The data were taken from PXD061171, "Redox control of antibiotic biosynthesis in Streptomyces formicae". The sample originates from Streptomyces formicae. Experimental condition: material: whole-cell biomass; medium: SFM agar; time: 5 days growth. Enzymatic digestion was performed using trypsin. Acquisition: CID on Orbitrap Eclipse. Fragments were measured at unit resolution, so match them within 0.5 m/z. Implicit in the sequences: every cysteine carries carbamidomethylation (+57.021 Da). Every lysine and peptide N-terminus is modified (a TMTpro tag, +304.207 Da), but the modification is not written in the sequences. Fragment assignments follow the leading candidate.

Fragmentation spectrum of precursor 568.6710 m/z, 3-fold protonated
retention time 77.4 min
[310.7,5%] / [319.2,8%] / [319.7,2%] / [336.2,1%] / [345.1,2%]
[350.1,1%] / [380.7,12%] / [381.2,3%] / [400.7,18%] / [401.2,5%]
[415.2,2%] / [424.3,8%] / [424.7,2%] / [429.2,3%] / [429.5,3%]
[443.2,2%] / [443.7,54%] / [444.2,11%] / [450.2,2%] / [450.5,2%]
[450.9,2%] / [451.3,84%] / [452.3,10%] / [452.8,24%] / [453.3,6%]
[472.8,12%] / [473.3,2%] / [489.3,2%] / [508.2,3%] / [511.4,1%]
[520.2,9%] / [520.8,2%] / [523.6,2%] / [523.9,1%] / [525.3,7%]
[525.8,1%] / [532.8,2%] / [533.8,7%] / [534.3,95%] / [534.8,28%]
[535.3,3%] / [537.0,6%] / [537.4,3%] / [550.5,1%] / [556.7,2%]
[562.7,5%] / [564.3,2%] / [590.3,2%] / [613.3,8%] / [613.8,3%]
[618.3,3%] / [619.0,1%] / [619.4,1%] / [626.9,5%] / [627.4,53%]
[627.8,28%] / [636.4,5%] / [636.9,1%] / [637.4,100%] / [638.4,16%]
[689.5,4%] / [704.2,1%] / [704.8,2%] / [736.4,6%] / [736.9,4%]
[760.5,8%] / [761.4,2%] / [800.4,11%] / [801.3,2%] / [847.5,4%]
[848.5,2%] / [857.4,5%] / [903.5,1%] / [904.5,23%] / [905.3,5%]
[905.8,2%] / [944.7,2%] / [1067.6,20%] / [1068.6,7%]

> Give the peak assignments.
451.3 -> y1, 637.4 -> y2, 319.2 -> y2^2, 800.4 -> y3, 400.7 -> y3^2, 857.4 -> y4, 472.8 -> y5^2, 508.2 -> y6^2, 489.3 -> b2, 590.3 -> b3, 689.5 -> b4, 760.5 -> b5, 380.7 -> b5^2, 847.5 -> b6, 424.3 -> b6^2, 904.5 -> b7, 452.8 -> b7^2, 1067.6 -> b8, 534.3 -> b8^2, 627.4 -> b9^2, 443.7 -> b7-H2O^2, 525.3 -> b8-H2O^2, 452.3 -> y1 isotope, 638.4 -> y2 isotope, 761.4 -> b5 isotope, 801.3 -> y3 isotope, 848.5 -> b6 isotope, 905.3 -> b7 isotope, 1068.6 -> b8 isotope

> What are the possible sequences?
AITVASGYWK
Confidence: secure

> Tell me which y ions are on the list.
y1, y2, y3, y4, y5 and y6.

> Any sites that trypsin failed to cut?
No missed sites.

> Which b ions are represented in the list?
b2, b3, b4, b5, b6, b7, b8 and b9.